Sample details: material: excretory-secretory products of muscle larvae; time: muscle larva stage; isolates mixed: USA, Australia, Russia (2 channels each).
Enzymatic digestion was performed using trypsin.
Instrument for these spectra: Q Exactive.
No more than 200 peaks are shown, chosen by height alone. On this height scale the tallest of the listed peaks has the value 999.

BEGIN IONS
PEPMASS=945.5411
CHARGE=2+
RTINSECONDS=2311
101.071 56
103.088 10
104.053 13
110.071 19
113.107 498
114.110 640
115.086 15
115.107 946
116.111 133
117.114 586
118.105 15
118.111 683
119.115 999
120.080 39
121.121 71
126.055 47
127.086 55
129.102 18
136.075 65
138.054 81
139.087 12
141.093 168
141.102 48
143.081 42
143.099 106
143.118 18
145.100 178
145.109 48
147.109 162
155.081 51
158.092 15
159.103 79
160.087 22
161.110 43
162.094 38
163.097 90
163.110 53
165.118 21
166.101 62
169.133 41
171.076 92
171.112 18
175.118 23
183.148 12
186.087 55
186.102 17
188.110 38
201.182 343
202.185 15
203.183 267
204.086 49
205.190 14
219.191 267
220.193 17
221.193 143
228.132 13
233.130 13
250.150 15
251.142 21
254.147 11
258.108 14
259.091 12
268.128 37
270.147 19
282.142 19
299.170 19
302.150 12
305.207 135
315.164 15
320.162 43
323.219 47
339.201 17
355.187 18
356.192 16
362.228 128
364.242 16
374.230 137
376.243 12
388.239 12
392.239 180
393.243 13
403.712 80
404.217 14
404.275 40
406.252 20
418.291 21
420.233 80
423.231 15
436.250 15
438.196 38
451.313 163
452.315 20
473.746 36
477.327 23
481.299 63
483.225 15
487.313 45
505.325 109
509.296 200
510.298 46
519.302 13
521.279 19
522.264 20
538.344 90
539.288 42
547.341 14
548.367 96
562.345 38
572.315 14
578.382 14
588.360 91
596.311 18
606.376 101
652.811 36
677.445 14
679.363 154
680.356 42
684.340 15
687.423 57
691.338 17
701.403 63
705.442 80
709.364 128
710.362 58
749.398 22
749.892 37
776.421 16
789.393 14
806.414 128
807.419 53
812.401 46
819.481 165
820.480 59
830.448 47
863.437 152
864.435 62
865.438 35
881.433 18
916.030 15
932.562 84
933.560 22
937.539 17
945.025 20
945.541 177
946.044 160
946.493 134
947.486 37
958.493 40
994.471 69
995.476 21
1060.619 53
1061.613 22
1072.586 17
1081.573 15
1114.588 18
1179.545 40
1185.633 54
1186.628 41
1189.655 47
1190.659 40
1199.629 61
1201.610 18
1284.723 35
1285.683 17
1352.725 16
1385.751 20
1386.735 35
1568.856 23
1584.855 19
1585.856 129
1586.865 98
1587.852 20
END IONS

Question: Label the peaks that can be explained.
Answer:
  451.313 y(1) +K(+304.21)
  538.344 y(2) +S
  701.403 y(3) +Y
  830.448 y(4) +E
  958.493 y(5) +Q
  1185.633 y(7) +NL
  1385.751 y(9) +TV
  392.239 b(1) +(+304.21)-S
  505.325 b(2) +L
  606.376 b(3) +T
  705.442 b(4) +V
  819.481 b(5) +N
  932.562 b(6) +L
  1060.619 b(7) +Q
  1189.655 b(8) +E
  1352.725 b(9) +Y
  487.313 b(2)-H2O
  588.360 b(3)-H2O
  687.423 b(4)-H2O
  364.242 a(1)
  477.327 a(2)
  578.382 a(3)
  677.445 a(4)
  315.164 internal TVN
  356.192 internal NLQ
  101.071 immonium Q
  136.075 immonium Y
  305.207 intact tag
  113.107 reporter
  114.110 reporter
  115.107 reporter
  116.111 reporter
  117.114 reporter
  118.105 reporter
  118.111 reporter
  119.115 reporter
  121.121 reporter
  393.243 b(1) isotope
  452.315 y(1) isotope
  820.480 b(5) isotope
  933.560 b(6) isotope
  1186.628 y(7) isotope
  1190.659 b(8) isotope

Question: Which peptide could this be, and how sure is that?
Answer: (+304.21)-SLTVNLQEYSK(+304.21)
Confidence: secure, 99%

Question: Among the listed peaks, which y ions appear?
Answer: y1, y2, y3, y4, y5, y7 and y9.

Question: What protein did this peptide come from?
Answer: Uncharacterized protein (T4A_6762, A0A0V0YBA3), residues 136 to 146.

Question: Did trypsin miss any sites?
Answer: No, none.

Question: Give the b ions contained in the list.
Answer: b1, b2, b3, b4, b5, b6, b7, b8 and b9.